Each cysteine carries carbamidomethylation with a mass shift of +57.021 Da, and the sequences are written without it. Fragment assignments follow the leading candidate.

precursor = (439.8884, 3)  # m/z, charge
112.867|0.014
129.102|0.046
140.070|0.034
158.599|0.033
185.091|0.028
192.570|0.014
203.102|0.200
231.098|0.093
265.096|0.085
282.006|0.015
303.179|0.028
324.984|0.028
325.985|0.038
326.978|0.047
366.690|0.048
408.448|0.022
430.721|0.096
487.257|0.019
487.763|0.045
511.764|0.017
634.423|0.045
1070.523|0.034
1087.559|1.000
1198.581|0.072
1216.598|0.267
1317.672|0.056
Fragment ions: {"366.69": "y(6)++", "430.72": "y(7)++", "487.26": "y(8)++", "1087.56": "y(9)+", "1216.60": "y(10)+", "231.10": "b(2)+", "1070.52": "y(9)-NH3+", "1198.58": "y(10)-H2O+", "203.10": "a(2)+"}
Best match: TENLQAERNSR (almost certain)
Theoretical neutral mass: 1316.6433 Da; Mass error: +0.1 ppm; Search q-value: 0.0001; Source protein: Serine--tRNA ligase (serS, P0A8L3); Taxon: Escherichia coli; Order not fixed by the main ion series: A6-R11

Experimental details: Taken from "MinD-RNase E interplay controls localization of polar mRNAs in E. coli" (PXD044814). The sample derives from Escherichia coli. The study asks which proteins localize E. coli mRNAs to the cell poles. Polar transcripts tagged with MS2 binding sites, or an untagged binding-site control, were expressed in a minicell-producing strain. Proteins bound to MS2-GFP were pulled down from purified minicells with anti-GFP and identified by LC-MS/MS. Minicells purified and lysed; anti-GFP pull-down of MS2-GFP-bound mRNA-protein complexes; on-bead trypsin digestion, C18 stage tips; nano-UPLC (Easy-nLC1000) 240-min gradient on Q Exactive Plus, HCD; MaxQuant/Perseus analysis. Sample details: strain: chi1488 (minicell-producing); material: minicells (cell poles); extract: anti-GFP pull-down of MS2-GFP-bound RNA, on-bead tryptic digest. Digestion of the proteins employed trypsin. Source instrument: Q Exactive Plus. Charge deconvolution was applied to those fragments whose charge was readable.